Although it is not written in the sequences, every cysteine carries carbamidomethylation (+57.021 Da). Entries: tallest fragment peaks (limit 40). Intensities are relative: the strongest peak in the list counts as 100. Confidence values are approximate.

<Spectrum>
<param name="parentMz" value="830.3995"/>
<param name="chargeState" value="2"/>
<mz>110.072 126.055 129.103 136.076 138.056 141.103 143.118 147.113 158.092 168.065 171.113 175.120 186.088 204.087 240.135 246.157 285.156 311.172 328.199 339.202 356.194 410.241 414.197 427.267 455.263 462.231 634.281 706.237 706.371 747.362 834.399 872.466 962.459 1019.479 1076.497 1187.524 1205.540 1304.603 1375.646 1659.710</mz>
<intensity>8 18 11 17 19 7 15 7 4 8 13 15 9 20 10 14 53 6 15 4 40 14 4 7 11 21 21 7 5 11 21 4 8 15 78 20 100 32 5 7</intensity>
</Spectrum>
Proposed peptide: GINAVEGGQSLGDSEAR (firm)
Theoretical neutral mass: 1658.7860 Da | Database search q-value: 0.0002 | Source protein: PDZ domain-containing protein (TB927.1.4280, Q4GYF0) | Protein positions: 38-54 | Taxon: Trypanosoma brucei | Measured neutral mass: 1658.784 Da | Order taken from the database: G1-I2, G12-D13, S14-E15
Interpreted peaks:
175.12	y1
246.16	y2
462.23	y4
634.28	y6
747.36	y7
834.40	y8
962.46	y9
1019.48	y10
1076.50	y11
1205.54	y12
1304.60	y13
1375.65	y14
171.11	b2
285.16	b3
356.19	b4
455.26	b5
158.09	y1-NH3
1187.52	y12-H2O
143.12	a2
328.20	a4
427.27	a5
186.09	internal NA
414.20	internal NAVE

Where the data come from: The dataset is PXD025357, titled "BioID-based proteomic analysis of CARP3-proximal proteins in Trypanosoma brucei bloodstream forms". Sample source (organism): Trypanosoma brucei. Recorded for this sample: material: cells; time: bloodstream form. Protease: trypsin. Run on Q Exactive. The peak lists were processed by MaxQuant, which moves fragments of known charge to their 1+ m/z.